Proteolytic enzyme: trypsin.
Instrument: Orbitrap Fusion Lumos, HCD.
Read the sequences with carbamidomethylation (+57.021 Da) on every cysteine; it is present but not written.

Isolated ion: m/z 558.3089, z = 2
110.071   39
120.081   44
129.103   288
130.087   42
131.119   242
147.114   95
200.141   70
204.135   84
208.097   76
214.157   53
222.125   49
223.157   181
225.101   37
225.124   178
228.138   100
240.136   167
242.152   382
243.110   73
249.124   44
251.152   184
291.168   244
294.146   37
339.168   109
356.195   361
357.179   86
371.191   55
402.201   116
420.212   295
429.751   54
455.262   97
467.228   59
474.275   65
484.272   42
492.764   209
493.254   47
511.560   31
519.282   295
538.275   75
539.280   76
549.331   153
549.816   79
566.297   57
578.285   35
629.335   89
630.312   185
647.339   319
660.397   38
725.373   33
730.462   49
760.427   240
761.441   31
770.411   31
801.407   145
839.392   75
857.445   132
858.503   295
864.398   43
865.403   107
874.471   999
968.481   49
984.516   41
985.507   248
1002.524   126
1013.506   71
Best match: IQNIQVESGK [high]
PTMs: none | Elemental formula: C47H82N14O17 | Calculated monoisotopic mass: 1114.5982 Da | Precursor mass error: +4.5 ppm | Bonds covered: 9 of 9 | Order taken from the database: none
Peak identities: {"129.10": "y1-H2O", "130.09": "y1-NH3", "147.11": "y1", "200.14": "int NI-CO", "204.14": "y2", "214.16": "a2", "225.12": "b2-NH3", "228.14": "int NI", "242.15": "b2", "243.11": "int QN", "291.17": "y3", "339.17": "b3-NH3", "356.20": "b3", "357.18": "int QVE", "402.20": "y4-H2O", "420.21": "y4", "455.26": "int NIQV", "492.76": "y9-H2O++", "493.25": "y9-NH3++", "519.28": "y5", "629.34": "y6-H2O", "630.31": "y6-NH3", "647.34": "y6", "760.43": "y7", "857.45": "y8-NH3", "874.47": "y8", "984.52": "y9-H2O", "985.51": "y9-NH3", "1002.52": "y9"}